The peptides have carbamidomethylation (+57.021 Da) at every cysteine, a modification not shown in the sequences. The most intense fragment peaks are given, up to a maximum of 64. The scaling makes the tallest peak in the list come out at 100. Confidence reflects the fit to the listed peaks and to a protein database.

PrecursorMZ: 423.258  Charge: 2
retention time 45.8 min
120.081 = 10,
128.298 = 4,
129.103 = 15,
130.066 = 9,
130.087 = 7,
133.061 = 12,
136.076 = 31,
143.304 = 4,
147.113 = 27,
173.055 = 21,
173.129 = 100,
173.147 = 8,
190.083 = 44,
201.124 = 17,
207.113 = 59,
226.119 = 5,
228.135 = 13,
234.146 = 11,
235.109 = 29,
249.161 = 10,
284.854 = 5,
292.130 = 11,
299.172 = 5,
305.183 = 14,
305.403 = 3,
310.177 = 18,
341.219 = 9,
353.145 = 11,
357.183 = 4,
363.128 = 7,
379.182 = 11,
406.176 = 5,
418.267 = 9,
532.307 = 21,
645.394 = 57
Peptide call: SLLNIASK, probability 99%
Modified residues: none | Elemental formula: C37H68N10O12 | Theoretical neutral mass: 844.5018 Da | Cleavages seen: 6 of 7 | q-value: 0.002 | Source protein: Dipeptidyl peptidase 4 (dpp4, Q2UH35) | Location: 265-272 | Organism: Aspergillus oryzae | Cleavage: one end was not made by the enzyme
Fragment matches:
129.103: y1-H2O+
130.087: y1-NH3+
147.113: y1+
173.129: a2+
201.124: b2+
228.135: int LN
234.146: y2+
299.172: int NIA
305.183: y3+
341.219: int LLN
418.267: y4+
532.307: y5+
645.394: y6+

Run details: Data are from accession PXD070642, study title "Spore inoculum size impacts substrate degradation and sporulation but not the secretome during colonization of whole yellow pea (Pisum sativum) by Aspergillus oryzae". The study's record names Lathyrus oleraceus and Aspergillus oryzae RIB40. Sample details: material: aqueous extract of colonized pea; time: 7 days; medium: whole yellow pea (solid-state fermentation). Proteolysis was carried out with trypsin. Instrument | Orbitrap Exploris 480.